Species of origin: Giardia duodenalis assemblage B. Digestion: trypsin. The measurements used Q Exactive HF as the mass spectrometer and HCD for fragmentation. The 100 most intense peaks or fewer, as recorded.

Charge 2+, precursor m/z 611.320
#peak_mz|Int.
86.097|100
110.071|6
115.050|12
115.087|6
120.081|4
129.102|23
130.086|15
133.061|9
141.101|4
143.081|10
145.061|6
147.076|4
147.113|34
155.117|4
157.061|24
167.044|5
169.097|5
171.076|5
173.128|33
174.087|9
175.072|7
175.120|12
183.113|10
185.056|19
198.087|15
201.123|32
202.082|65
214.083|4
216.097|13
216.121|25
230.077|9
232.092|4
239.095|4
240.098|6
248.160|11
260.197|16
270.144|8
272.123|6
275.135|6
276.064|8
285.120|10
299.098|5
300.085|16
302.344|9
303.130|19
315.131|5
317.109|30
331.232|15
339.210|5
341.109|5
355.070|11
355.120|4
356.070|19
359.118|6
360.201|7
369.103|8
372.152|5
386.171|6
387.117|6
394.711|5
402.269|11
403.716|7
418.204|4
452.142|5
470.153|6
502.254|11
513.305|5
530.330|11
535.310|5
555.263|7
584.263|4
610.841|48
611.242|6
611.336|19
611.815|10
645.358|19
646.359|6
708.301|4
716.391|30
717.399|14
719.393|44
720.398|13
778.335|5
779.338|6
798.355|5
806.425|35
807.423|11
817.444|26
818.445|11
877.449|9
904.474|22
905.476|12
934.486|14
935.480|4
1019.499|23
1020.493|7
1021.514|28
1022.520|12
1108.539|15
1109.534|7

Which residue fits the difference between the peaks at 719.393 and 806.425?
Observed 87.032, residue mass 87.032, matched to serine (S).

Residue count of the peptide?
The peptide has 13 residues.

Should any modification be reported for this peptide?
No, nothing to report.

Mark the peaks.
86.10 → immonium L/I
129.10 → y1-H2O
130.09 → y1-NH3
147.11 → y1
173.13 → a2
183.11 → b2-H2O
198.09 → internal-SGA-H2O
201.12 → b2
214.08 → internal-SSG-H2O
216.10 → internal-SGA
232.09 → internal-SSG
248.16 → y2
270.14 → b3-H2O
272.12 → internal-SPS
303.13 → internal-SSGA
360.20 → y7++
394.71 → y8-H2O++
403.72 → y8++
502.25 → y11-H2O++
535.31 → y5
719.39 → y7
720.40 → y7 isotope
806.43 → y8
807.42 → y8 isotope
934.49 → y10
1021.51 → y11
1022.52 → y11 isotope
1108.54 → y12
1109.53 → y12 isotope

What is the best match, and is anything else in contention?
ISSGASPSSTVTK
Confidence: 99%

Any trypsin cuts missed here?
No missed cleavages.

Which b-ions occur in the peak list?
b2.